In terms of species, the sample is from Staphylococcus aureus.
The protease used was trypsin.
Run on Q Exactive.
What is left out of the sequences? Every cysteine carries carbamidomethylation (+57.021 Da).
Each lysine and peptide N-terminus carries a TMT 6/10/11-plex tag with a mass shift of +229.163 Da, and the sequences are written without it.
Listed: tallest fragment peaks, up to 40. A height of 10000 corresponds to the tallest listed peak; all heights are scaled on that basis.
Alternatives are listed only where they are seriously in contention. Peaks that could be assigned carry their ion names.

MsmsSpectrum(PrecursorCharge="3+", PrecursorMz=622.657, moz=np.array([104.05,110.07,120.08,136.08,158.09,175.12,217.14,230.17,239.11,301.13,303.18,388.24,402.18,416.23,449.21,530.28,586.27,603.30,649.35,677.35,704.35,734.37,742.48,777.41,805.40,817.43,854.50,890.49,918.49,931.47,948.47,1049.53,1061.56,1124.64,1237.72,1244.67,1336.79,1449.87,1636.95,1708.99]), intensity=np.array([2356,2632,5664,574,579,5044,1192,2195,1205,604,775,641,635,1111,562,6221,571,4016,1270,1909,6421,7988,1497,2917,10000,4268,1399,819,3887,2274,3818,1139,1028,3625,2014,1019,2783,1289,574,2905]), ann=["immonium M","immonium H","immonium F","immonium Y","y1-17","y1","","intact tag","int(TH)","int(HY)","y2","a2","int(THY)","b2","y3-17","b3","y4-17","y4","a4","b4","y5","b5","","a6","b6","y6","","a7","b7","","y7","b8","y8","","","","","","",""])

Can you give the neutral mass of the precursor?
By the relation M = (m/z − 1.00728) × 3, M is 1864.949 Da.

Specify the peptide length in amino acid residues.
14 residues long.

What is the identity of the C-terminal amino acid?
Residue: arginine (R).

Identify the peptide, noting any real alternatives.
GENFGALMITHYQR (99%)

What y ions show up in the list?
y1, y2, y4, y5, y6, y7 and y8.

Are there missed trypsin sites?
None present.

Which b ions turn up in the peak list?
b2, b3, b4, b5, b6, b7 and b8.

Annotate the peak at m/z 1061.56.
The ion observed at m/z 1061.56 is y8. It represents the last 8 residues (LMITHYQR), charge 1+.